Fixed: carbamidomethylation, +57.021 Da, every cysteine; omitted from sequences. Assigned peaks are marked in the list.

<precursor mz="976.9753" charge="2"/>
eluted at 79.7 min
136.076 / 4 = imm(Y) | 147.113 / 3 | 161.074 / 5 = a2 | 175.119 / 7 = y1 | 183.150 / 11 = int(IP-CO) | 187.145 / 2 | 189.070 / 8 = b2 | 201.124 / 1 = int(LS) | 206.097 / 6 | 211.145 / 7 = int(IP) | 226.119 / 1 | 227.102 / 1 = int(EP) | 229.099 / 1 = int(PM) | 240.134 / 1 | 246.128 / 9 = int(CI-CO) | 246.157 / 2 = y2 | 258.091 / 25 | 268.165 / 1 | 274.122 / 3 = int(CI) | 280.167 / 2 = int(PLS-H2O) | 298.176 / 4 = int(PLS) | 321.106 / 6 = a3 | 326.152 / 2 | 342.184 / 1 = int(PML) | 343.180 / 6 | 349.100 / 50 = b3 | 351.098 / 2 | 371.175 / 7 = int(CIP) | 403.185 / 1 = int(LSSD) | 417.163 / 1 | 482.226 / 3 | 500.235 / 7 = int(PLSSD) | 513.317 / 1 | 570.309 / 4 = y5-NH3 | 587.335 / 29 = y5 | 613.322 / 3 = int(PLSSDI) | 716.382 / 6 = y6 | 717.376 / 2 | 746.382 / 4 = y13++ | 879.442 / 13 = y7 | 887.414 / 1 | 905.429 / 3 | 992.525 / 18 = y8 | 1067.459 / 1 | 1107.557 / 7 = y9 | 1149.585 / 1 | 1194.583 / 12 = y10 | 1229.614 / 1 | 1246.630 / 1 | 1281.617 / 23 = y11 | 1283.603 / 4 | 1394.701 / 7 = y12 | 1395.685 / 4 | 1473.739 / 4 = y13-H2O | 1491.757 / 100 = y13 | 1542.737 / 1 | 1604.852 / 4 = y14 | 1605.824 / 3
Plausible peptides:
#1 GMCIPLSSDIYEPMLAR (90%)
Molecular formula: C84H137N21O26S3 | Calculated monoisotopic mass: 1951.9206 Da | Share of listed intensity explained: 83% | Bond coverage: 13 of 16 | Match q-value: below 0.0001 | Source protein: Saccharopine dehydrogenase (NAD(+), L-glutamate-forming) (DPMN_016854, A0A9D4S7J8) | Protein positions: 907-923 | Species: Dreissena polymorpha

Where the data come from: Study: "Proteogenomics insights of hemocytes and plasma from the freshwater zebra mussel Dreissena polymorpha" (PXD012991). The sample was sourced from Dreissena polymorpha. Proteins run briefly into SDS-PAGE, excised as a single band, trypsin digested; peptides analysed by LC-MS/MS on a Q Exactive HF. enzyme=trypsin.